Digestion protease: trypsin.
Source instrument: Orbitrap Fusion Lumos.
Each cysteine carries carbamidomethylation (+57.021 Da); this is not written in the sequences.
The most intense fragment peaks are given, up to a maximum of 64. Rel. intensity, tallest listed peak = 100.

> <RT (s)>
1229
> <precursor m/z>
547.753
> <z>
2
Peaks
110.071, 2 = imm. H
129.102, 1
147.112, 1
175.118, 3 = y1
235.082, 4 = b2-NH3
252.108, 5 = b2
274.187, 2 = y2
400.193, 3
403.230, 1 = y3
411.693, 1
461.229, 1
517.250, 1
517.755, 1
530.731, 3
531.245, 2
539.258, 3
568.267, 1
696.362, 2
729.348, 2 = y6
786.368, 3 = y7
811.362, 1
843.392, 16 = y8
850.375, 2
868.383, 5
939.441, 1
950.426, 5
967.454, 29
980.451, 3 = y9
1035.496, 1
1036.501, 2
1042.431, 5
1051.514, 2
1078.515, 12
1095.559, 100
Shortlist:
#1 NHGGPNDEVR: 99%
Molecular formula: C43H67N17O17; Explained intensity: 18%; Bonds covered: 7 of 9; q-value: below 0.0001